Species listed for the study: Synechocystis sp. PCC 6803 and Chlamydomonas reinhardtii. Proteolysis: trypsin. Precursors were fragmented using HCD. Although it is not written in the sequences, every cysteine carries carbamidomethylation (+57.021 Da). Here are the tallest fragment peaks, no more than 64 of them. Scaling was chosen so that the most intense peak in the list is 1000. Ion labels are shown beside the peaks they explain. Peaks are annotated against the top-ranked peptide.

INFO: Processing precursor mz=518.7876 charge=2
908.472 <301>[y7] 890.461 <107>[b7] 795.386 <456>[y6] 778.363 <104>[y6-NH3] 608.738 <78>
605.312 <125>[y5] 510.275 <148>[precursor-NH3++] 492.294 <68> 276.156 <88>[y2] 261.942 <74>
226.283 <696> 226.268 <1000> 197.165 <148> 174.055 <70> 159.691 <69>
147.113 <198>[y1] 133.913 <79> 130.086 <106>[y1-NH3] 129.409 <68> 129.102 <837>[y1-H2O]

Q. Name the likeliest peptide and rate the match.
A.
1. KLW(+3.99)SELEK: 90%

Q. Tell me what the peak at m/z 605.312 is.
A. The annotation at m/z 605.312 is y5, which stands for the last 5 residues (SELEK), charge 1+.

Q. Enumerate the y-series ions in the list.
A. y1, y2, y5, y6 and y7.

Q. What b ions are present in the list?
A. b7.

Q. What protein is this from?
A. formate C-acetyltransferase (pfl, Q1RS83, Chlamydomonas reinhardtii), residues 153 to 160; number of other genes with the same peptide: 1.